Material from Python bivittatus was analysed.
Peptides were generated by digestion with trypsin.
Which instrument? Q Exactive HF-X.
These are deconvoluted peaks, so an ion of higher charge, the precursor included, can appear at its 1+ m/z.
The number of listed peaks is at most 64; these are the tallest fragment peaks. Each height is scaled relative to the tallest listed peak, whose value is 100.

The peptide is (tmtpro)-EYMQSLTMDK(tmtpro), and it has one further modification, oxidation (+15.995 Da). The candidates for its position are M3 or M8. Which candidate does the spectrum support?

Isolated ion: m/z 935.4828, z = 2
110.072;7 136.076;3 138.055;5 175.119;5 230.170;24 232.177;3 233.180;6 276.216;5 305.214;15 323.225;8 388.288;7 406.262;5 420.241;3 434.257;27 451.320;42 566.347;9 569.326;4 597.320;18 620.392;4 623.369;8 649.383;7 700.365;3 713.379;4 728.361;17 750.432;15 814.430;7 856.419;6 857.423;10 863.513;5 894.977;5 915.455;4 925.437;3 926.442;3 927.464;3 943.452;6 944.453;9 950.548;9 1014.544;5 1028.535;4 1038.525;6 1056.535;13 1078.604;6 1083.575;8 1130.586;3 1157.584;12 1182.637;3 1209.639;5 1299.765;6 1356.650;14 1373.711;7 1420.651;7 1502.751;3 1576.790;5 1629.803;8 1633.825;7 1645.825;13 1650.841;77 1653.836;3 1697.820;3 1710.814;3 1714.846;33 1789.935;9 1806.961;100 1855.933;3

The peptide is (tmtpro)-EYMQSLTM(ox)DK(tmtpro); the site is M8. Agreement with b3 at 728.361, b6 at 1056.535 and b7 at 1157.584 is found for M8 but not for M3.

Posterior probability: 99%
Peak identities: 451.320 [y1], 566.347 [y2], 713.379 [y3], 814.430 [y4], 1014.544 [y6], 434.257 [b1], 597.320 [b2], 728.361 [b3], 856.419 [b4], 943.452 [b5], 1056.535 [b6], 1157.584 [b7], 649.383 [y3-CH4SO], 750.432 [y4-CH4SO], 863.513 [y5-CH4SO], 950.548 [y6-CH4SO], 1078.604 [y7-CH4SO], 1209.639 [y8-CH4SO], 925.437 [b5-H2O], 1038.525 [b6-H2O], 406.262 [a1], 569.326 [a2], 700.365 [a3], 915.455 [a5], 1028.535 [a6], 136.076 [imm(Y)], 305.214 [cleaved tag], 926.442 [b5-H2O isotope]